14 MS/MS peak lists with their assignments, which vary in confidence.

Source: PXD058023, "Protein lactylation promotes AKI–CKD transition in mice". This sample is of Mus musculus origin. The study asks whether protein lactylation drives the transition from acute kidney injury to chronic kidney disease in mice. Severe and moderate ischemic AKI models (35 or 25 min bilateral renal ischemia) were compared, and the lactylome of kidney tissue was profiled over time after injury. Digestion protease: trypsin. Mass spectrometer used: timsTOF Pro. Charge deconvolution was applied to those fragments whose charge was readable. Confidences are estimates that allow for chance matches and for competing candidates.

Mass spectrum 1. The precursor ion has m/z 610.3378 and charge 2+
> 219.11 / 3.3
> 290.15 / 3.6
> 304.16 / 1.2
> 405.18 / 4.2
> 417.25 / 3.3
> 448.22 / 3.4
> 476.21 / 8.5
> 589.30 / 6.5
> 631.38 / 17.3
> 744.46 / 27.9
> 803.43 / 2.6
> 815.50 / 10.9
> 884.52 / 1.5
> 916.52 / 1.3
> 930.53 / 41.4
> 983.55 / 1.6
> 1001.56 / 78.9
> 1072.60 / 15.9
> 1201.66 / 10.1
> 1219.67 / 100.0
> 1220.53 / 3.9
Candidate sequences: {"FAADAIK(hib)LER": "90%"}
Marked peaks:
ion	m/z
y(2)	304.16
y(3)	417.25
y(4)	631.38
y(5)	744.46
y(6)	815.50
y(7)	930.53
y(8)	1001.56
y(9)	1072.60
b(2)	219.11
b(3)	290.15
b(4)	405.18
b(5)	476.21
b(6)	589.30
b(7)	803.43
b(8)	916.52
y(8)-H2O	983.55
a(5)	448.22
precursor	1219.67

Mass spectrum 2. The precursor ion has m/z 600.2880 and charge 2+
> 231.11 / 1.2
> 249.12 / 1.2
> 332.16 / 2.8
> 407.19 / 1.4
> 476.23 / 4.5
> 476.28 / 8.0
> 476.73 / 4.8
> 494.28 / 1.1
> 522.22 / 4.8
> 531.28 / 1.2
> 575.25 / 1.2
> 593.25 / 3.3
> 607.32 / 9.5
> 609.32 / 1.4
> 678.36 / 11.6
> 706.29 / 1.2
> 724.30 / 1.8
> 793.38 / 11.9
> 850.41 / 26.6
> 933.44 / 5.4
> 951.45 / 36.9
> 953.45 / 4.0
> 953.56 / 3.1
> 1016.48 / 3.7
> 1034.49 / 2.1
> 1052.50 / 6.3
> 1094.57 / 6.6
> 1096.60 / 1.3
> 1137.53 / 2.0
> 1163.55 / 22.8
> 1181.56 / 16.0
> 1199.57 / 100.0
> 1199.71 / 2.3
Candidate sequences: {"FTTGDAMSK(hib)R": "90%"}
Marked peaks:
ion	m/z
y(3)	476.28
y(4)	607.32
y(5)	678.36
y(6)	793.38
y(7)	850.41
y(8)	951.45
y(8)²⁺	476.23
y(9)	1052.50
b(2)	249.12
b(4)	407.19
b(5)	522.22
b(6)	593.25
b(7)	724.30
y(8)-H2O	933.44
y(9)-H2O	1034.49
b(2)-H2O	231.11
b(3)-H2O	332.16
b(6)-H2O	575.25
b(7)-H2O	706.29
precursor	1199.57
y(8)²⁺+i	476.73

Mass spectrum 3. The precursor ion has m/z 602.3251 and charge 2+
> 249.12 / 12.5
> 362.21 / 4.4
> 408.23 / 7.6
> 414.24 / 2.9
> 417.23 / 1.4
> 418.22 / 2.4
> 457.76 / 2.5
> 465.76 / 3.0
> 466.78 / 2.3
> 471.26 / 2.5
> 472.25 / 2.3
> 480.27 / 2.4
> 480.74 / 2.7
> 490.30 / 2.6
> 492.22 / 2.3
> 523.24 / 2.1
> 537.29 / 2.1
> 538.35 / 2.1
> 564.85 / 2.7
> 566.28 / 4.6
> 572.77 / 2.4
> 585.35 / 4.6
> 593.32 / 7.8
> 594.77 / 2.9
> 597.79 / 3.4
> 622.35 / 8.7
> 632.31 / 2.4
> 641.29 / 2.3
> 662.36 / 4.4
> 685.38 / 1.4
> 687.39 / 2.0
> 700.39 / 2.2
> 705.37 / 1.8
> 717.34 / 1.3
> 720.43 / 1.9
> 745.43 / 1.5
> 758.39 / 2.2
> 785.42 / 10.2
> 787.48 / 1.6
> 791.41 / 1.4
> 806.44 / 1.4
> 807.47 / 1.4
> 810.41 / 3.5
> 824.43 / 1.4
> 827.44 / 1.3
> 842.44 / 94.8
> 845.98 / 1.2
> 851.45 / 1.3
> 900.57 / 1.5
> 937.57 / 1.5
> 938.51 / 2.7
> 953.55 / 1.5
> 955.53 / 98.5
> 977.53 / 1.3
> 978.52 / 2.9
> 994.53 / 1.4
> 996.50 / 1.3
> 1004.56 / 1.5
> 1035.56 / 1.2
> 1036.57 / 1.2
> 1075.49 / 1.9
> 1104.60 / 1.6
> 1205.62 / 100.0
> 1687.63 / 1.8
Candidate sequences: {"TFIGYK(hib)NFK": "90%"}
Marked peaks:
ion	m/z
y(3)	408.23
y(4)	622.35
y(5)	785.42
y(6)	842.44
y(7)	955.53
b(2)	249.12
b(3)	362.21
y(7)-NH3	938.51
precursor-H2O²⁺	593.32

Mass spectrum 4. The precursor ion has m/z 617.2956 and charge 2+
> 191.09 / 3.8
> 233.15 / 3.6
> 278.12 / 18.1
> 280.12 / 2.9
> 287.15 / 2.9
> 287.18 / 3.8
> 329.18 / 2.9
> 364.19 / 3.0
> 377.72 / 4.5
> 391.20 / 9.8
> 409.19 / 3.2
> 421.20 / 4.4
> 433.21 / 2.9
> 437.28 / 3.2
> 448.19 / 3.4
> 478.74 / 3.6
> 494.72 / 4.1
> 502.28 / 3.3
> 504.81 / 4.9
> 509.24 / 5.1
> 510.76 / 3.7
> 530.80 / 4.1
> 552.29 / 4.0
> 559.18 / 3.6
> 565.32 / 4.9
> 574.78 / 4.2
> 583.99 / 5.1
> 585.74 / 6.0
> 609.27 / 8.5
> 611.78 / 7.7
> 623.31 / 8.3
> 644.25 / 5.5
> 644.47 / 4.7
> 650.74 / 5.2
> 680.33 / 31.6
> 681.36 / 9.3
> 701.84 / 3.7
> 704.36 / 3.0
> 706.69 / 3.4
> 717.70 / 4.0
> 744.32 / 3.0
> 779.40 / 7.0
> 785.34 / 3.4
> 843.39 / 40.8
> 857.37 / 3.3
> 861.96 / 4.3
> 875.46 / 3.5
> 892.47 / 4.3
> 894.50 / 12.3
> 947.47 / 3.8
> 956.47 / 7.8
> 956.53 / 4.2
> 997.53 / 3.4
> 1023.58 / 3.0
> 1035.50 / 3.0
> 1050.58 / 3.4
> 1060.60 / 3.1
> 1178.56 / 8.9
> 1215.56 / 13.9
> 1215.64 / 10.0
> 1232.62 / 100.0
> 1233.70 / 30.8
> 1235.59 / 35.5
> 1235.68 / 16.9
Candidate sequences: {"YNLYGK(hib)DM(ox)K": "55%", "YNLYGKDM(ox)K(hib)": "35%"}
Too few site-determining ions to place the modification firmly.
Marked peaks (first sequence):
ion	m/z
y(4)	623.31
y(5)	680.33
y(6)	843.39
y(7)	956.47
y(7)²⁺	478.74
b(2)	278.12
b(3)	391.20

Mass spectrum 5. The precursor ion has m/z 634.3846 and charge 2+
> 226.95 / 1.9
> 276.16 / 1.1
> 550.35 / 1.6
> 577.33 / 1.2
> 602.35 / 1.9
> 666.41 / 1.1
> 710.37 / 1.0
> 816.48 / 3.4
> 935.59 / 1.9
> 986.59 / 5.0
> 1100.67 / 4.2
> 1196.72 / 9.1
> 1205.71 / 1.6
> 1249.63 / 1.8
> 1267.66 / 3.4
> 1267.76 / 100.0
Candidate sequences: {"APIGLK(hib)AVVGEK": "45%", "APLGLK(hib)AVVGEK": "45%"}
These differ only by I and L, which have the same mass.
Marked peaks (first sequence):
ion	m/z
y(2)	276.16
y(6)	602.35
y(7)	816.48
y(9)	986.59
y(10)²⁺	550.35
y(11)	1196.72
b(6)	666.41
b(9)	935.59
precursor	1267.76

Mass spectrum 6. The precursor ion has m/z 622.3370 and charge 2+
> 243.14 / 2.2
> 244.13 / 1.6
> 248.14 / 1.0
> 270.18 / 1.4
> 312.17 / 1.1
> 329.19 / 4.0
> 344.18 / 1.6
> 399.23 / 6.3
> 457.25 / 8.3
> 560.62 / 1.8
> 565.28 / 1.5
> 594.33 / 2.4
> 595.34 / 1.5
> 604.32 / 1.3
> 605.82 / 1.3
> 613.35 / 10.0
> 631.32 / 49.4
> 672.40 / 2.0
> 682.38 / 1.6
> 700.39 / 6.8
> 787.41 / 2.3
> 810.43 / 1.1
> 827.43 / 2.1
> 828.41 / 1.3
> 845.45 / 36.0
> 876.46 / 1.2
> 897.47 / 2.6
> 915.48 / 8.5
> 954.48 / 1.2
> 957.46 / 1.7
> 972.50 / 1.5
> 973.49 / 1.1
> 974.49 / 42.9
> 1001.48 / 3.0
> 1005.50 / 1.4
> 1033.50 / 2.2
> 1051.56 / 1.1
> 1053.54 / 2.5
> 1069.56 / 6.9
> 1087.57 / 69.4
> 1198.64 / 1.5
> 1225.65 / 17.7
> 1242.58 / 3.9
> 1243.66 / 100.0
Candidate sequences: {"GVIEK(hib)SSQGPR": "90%"}
Marked peaks:
ion	m/z
y(3)	329.19
y(4)	457.25
y(6)	631.32
y(7)	845.45
y(8)	974.49
y(9)	1087.57
b(3)	270.18
b(4)	399.23
b(5)	613.35
b(6)	700.39
b(7)	787.41
b(8)	915.48
b(9)	972.50
b(10)	1069.56
y(3)-NH3	312.17
y(7)-H2O	827.43
y(7)-NH3	828.41
y(8)-NH3	957.46
b(5)-H2O	595.34
b(6)-H2O	682.38
b(8)-H2O	897.47
b(9)-H2O	954.48
precursor	1243.66
internal EK(hib)	344.18

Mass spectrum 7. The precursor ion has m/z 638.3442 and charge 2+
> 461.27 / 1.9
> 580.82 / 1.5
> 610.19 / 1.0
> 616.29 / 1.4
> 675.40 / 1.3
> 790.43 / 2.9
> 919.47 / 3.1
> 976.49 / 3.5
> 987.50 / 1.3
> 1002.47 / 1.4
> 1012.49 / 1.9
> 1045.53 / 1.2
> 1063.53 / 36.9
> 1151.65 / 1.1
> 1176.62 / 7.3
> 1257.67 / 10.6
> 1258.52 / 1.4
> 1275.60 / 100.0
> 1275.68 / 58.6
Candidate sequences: {"VLSGEDK(hib)SNIK": "90%"}
Marked peaks:
ion	m/z
y(4)	461.27
y(5)	675.40
y(6)	790.43
y(7)	919.47
y(8)	976.49
y(9)	1063.53
y(10)	1176.62
y(9)-H2O	1045.53
precursor	1275.68

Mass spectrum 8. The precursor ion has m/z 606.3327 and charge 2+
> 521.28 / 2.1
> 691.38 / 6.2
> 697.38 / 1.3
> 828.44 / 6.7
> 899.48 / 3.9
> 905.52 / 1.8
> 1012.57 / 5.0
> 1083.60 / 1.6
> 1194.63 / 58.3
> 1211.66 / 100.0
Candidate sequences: {"QALAHGLK(hib)C(cam)K": "35%", "other": "65%"}
Marked peaks:
ion	m/z
y(6)	828.44
y(7)	899.48
y(8)	1012.57
y(9)	1083.60
b(5)	521.28
b(7)	691.38
b(8)	905.52
precursor	1211.66

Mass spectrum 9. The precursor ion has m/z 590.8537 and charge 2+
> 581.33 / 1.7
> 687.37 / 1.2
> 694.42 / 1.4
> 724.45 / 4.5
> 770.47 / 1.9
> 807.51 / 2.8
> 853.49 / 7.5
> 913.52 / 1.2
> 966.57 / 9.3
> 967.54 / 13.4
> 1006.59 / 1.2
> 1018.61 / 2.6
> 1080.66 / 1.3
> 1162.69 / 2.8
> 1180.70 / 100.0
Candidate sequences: {"TIIEK(hib)VVHR": "85%", "other": "15%"}
Marked peaks:
ion	m/z
y(5)	724.45
y(6)	853.49
y(7)	966.57
b(6)	770.47
b(8)	1006.59
precursor	1180.70

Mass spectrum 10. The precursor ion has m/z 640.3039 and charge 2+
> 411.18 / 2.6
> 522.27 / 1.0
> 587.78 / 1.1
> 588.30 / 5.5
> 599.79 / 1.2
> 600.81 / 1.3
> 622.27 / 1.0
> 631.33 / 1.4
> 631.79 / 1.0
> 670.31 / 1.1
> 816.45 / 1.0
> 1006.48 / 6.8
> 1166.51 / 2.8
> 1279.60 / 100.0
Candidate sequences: {"LC(cam)HDK(hib)ETYK": "35%", "other": "65%"}
Marked peaks:
ion	m/z
y(7)	1006.48
y(8)	1166.51
b(3)	411.18
y(4)-H2O	522.27
precursor-NH3²⁺	631.79
precursor	1279.60

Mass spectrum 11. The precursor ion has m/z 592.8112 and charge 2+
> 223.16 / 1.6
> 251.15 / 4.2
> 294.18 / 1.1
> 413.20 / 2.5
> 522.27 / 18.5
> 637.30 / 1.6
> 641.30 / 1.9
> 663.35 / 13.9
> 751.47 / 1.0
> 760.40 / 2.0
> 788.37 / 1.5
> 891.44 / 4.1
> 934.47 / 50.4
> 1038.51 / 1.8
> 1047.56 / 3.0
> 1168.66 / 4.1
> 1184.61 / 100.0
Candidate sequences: {"HLPK(lac)DPMFK": "90%"}
Marked peaks:
ion	m/z
y(2)	294.18
y(4)	522.27
y(5)	637.30
y(7)	934.47
y(8)	1047.56
b(2)	251.15
b(5)	663.35
b(6)	760.40
b(7)	891.44
b(8)	1038.51
a(2)	223.16
precursor	1184.61
internal PK(lac)D	413.20
internal PK(lac)DPM	641.30
internal PK(lac)DPMF	788.37

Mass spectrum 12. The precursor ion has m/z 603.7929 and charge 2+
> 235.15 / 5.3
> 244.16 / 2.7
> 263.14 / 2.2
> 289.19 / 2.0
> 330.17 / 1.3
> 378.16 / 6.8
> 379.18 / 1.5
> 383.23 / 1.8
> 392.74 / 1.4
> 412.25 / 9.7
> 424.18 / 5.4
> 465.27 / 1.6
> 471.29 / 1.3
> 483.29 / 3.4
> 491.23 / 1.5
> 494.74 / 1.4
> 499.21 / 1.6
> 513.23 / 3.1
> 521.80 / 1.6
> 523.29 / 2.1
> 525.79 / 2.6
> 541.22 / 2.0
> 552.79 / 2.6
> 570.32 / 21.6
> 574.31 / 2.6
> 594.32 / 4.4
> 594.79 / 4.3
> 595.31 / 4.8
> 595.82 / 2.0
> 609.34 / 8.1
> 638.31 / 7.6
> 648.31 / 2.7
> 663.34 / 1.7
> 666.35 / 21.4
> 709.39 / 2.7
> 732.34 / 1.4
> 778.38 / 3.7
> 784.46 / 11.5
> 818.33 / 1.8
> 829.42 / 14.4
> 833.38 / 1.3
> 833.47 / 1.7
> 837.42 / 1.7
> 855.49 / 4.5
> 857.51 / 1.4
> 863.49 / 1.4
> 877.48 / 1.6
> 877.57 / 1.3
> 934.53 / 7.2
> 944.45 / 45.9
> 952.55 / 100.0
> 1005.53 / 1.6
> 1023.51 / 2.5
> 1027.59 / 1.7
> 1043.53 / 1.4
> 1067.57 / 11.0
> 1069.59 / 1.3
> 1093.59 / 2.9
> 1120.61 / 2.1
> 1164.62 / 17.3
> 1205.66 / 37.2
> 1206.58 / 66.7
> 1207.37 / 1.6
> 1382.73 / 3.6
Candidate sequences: {"YVDYGGYK(hib)R": "90%"}
Marked peaks:
ion	m/z
y(4)	609.34
y(5)	666.35
y(6)	829.42
y(7)	944.45
y(8)	1043.53
b(2)	263.14
b(3)	378.16
b(4)	541.22
b(7)	818.33
a(2)	235.15
a(4)	513.23
precursor-H2O²⁺	594.79
precursor	1206.58

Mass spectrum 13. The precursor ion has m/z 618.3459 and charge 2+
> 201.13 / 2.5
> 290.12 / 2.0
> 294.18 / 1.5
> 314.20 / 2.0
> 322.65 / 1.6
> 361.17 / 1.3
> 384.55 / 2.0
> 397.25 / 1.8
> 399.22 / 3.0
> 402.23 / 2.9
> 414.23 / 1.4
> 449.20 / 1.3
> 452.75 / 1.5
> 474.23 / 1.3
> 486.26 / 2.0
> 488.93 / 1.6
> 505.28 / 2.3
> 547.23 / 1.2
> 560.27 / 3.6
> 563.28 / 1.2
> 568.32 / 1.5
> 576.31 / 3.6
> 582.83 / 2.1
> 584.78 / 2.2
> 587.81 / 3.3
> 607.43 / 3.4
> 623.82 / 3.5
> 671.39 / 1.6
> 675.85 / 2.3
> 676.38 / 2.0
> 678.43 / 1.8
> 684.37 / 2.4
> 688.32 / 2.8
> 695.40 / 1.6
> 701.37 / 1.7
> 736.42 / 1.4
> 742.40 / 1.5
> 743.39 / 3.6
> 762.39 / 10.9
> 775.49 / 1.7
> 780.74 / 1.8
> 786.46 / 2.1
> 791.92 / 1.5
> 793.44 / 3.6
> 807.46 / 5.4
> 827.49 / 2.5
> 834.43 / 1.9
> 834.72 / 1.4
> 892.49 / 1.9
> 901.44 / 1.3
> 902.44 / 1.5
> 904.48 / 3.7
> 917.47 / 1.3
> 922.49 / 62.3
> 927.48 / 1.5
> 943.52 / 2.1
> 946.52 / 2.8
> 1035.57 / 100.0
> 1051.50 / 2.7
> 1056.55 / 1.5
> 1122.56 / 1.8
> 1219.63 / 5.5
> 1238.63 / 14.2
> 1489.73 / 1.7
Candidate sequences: {"TVIEGLK(hib)DFK": "85%", "other": "15%"}
Marked peaks:
ion	m/z
y(2)	294.18
y(5)	736.42
y(6)	793.44
y(7)	922.49
y(8)	1035.57
b(2)	201.13
b(3)	314.20
b(7)	827.49
y(7)-H2O	904.48
internal VIEG	399.22

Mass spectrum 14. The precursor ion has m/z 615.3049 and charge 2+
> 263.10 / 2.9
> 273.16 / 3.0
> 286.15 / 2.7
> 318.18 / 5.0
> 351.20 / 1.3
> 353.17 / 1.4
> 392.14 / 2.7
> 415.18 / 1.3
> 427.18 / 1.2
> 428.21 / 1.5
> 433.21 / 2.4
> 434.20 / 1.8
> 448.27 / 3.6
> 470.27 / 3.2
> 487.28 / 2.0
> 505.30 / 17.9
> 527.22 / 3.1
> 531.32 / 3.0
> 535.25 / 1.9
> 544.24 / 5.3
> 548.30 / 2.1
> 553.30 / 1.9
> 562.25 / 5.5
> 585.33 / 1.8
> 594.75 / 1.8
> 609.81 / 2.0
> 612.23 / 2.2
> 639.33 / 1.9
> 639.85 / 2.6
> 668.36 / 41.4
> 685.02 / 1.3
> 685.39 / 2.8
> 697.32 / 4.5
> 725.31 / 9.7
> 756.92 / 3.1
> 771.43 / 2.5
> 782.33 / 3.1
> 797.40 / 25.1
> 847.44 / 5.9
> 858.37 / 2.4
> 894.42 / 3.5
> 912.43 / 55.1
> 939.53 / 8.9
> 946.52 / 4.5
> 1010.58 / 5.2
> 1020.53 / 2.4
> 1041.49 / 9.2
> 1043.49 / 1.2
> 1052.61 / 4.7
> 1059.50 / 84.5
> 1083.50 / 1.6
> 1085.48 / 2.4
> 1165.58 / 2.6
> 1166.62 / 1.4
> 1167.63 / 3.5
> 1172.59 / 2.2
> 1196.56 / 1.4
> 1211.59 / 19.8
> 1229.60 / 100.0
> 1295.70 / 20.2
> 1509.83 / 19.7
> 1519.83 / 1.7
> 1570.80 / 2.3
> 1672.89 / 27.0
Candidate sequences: {"GLFDEYGSK(hib)K": "90%"}
Marked peaks:
ion	m/z
y(3)	448.27
y(4)	505.30
y(5)	668.36
y(6)	797.40
y(7)	912.43
y(8)	1059.50
y(9)	1172.59
b(3)	318.18
b(4)	433.21
b(5)	562.25
b(6)	725.31
b(7)	782.33
b(9)	1083.50
y(4)-H2O	487.28
y(7)-H2O	894.42
y(8)-H2O	1041.49
b(5)-H2O	544.24
a(6)	697.32
precursor	1229.60
internal FD	263.10
internal FDE	392.14